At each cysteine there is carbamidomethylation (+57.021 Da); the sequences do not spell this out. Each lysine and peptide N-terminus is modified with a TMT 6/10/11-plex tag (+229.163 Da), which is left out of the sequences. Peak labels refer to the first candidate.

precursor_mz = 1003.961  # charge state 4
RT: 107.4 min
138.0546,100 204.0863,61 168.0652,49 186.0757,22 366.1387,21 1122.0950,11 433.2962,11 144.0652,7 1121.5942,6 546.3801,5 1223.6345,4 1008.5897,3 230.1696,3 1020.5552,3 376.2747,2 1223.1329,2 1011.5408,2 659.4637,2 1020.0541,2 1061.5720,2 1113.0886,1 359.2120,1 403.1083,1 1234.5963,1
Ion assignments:
| m/z | ion |
|---|---|
| 376.27 | y1 |
| 433.30 | y2 |
| 546.38 | y3 |
| 659.46 | y4 |
| 1008.59 | y7 |
| 359.21 | b1 |
| 138.05 | oxonium HexNAc fragment |
| 144.07 | oxonium HexNAc fragment |
| 168.07 | oxonium HexNAc-2H2O |
| 186.08 | oxonium HexNAc-H2O |
| 204.09 | oxonium HexNAc |
| 366.14 | oxonium HexHexNAc |
| 1020.05 | Y0++ |
| 1121.59 | Y1++ |
| 1223.13 | Y2++ |
| 230.17 | cleaved tag |
| 1020.56 | Y0++ isotope |
| 1122.10 | Y1++ isotope |
| 1223.63 | Y2++ isotope |
Rank 1: EAGNITTDGYEILGK with an N-glycan of about 1972 Da, composition not settled, taking the precursor as the M+2 isotope peak [highly likely, 90%]

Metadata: Sampled organism(s): Mus musculus. enzyme=trypsin. MS/MS on Q Exactive, fragmentation by HCD.